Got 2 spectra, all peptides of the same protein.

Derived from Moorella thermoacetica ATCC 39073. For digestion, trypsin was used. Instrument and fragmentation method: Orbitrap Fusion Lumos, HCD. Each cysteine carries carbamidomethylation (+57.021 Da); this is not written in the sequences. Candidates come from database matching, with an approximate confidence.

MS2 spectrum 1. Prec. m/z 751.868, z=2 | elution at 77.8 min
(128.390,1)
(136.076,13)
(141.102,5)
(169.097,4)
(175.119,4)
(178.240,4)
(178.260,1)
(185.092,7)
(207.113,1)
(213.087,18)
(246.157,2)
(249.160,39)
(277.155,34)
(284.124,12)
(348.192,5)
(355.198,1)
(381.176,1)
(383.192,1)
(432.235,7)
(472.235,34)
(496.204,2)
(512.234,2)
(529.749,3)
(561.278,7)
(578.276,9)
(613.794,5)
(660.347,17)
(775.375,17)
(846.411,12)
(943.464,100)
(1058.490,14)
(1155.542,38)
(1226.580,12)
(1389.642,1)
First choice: LYAPDPADVEWAR, confident, 99%
Peak labels:
ion	m/z
immonium Y	136.076
internal AP-CO	141.102
internal AP	169.097
y1	175.119
internal PD-CO	185.092
internal PD	213.087
y2	246.157
a2	249.160
b2	277.155
internal APD	284.124
b3	348.192
internal APDP	381.176
internal PADV	383.192
y3	432.235
y8++	472.235
internal PDPAD	496.204
internal PADVE	512.234
y9++	529.749
y4	561.278
y10++	578.276
y11++	613.794
y5	660.347
y6	775.375
y7	846.411
y8	943.464
y9	1058.490
y10	1155.542
y11	1226.580
y12	1389.642

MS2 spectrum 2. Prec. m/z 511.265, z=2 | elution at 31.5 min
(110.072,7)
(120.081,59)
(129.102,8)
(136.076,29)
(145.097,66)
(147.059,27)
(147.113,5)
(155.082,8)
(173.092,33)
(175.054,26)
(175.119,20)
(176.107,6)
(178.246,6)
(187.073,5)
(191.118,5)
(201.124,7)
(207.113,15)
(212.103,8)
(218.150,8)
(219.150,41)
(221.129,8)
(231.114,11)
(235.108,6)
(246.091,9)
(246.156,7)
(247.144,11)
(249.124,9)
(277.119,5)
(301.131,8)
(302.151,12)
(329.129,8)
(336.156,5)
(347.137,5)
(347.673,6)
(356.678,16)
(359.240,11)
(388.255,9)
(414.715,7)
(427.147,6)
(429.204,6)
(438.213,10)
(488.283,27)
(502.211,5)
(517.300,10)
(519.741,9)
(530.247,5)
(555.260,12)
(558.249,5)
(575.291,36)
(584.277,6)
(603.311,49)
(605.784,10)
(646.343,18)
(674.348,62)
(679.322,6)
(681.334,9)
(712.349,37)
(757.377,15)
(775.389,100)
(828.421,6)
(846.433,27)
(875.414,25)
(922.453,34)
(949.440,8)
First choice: VFEEEGIAK, confident, 99%
Peak labels:
ion	m/z
immonium F	120.081
y1-H2O	129.102
y1	147.113
y2-NH3	201.124
y2	218.150
a2	219.150
b2	247.144
y4	388.255
y5	517.300
y6	646.343
y7-H2O	757.377
y7	775.389
b8	875.414
y8	922.453

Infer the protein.
Citrate lyase (Moth_0400, Q2RLF5).

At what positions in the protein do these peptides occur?
LYAPDPADVEWAR (233-245), VFEEEGIAK (250-258).

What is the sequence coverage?
They account for 22 of the protein's 298 residues (7%).